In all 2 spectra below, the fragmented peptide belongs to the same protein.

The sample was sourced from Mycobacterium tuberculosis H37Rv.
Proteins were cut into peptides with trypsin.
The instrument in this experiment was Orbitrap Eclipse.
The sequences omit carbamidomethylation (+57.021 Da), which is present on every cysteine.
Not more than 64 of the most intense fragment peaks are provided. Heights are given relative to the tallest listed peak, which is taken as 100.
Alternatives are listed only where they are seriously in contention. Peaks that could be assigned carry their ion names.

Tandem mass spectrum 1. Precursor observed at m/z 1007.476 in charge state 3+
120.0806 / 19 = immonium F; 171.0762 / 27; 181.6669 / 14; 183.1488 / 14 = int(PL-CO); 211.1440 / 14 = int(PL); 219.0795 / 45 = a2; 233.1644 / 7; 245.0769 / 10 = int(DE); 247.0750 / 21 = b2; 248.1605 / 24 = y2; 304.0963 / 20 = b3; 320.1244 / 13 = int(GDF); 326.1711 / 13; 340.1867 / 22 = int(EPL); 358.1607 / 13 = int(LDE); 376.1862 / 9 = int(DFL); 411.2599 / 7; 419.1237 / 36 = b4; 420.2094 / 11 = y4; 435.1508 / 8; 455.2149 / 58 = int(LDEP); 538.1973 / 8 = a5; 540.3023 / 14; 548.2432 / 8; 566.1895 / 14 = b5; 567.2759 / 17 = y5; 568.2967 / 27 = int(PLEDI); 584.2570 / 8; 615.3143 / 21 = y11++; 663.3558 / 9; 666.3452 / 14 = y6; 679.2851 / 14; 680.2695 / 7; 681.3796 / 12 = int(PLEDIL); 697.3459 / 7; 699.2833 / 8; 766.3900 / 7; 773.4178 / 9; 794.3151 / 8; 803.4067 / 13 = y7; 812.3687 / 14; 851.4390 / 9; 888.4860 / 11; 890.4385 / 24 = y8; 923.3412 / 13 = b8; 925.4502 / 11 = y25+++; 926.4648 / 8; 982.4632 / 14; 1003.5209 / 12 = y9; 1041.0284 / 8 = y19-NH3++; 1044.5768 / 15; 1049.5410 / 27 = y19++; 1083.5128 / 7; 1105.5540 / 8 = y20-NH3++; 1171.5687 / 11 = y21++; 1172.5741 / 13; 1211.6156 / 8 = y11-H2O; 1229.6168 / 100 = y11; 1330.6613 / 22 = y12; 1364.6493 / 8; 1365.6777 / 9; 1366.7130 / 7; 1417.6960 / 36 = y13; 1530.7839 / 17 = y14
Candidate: DMGDFLDEPLEDILSTPEISHVFGDTK
Probability correct: 99%

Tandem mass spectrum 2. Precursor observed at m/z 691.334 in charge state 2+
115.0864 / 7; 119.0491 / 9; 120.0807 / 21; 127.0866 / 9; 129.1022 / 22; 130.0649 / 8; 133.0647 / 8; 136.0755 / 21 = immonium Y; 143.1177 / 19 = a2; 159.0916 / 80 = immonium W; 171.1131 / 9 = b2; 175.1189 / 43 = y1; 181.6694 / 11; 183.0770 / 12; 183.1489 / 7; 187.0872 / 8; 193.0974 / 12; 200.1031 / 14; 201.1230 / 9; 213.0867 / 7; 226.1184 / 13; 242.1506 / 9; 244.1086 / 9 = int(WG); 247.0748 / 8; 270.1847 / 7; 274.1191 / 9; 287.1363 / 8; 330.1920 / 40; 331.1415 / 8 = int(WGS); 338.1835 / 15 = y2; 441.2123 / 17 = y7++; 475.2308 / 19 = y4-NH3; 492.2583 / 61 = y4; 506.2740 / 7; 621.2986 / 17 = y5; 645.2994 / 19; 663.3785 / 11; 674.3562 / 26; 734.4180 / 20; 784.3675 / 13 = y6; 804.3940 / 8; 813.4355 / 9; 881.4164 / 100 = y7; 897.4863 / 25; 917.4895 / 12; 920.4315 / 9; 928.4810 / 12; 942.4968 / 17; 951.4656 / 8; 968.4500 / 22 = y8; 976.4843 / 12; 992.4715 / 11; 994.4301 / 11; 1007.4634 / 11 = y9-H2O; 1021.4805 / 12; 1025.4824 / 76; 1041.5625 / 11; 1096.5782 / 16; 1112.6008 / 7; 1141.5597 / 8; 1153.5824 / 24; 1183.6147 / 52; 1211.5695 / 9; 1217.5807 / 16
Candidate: GLWGSPYEPGYR
Probability correct: 99%
Further peaks fit a co-eluting peptide: AQSAQYAFILDR (2+, m/z 691.86): 200.10 -> b2, 287.14 -> b3, 734.42 -> y6, 897.49 -> y7, 1096.58 -> y9, 1183.61 -> y10

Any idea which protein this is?
Probable inactive lipase Rv1592c (Rv1592c, P9WK89).

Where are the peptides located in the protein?
GLWGSPYEPGYR (166-177), DMGDFLDEPLEDILSTPEISHVFGDTK (304-330).

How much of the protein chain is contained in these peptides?
The sequence coverage is 39 of 446 residues, equal to 9%.